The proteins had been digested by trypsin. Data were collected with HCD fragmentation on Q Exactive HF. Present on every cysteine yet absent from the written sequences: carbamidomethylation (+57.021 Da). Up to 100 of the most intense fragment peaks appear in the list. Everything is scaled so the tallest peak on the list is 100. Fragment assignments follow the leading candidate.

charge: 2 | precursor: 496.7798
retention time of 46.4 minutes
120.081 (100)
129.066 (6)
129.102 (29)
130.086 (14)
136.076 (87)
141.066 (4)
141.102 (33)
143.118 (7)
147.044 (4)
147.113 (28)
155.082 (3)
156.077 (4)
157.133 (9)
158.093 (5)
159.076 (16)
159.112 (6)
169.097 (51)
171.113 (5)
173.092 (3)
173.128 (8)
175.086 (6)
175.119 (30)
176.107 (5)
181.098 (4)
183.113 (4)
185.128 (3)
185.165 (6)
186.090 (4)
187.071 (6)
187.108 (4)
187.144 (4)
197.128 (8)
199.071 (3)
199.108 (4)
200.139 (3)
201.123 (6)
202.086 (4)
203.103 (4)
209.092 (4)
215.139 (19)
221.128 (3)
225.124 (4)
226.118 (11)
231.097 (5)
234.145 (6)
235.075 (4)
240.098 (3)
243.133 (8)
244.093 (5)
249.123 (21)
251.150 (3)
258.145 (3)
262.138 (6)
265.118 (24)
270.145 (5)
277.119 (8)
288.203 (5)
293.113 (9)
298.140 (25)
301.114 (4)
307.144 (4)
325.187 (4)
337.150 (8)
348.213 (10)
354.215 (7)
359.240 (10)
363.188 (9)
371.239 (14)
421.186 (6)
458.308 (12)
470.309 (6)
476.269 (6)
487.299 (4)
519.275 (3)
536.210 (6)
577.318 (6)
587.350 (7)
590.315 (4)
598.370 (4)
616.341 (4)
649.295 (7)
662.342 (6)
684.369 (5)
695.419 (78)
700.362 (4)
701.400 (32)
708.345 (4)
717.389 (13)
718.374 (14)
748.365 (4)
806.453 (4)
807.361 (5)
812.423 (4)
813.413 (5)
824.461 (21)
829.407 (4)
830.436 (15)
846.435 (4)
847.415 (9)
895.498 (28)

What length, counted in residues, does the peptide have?
Its length is 9 residues.

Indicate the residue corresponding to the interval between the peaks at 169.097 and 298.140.
The match is glutamate (E): gap 129.043, residue mass 129.043.

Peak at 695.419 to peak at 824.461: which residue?
The gap equals 129.042 and corresponds to glutamate (E), which has a residue mass of 129.043.

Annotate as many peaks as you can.
- 175.119: y1 +R
- 371.239: y3 +PV
- 470.309: y4 +V
- 598.370: y5 +Q
- 695.419: y6 +P
- 348.213: y6 2+
- 824.461: y7 +E
- 895.498: y8 +A
- 169.097: b2 +PA
- 298.140: b3 +E
- 158.093: y1-NH3
- 354.215: y3-NH3
- 806.453: y7-H2O
- 141.102: a2
- 270.145: a3
- 325.187: int PQV

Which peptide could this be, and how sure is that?
PAEPQVPVR (confident, 99%)

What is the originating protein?
Mitogen-activated protein kinase kinase kinase kinase 4 (MAP4K4, O95819), residues 618 to 626.

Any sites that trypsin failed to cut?
No, none.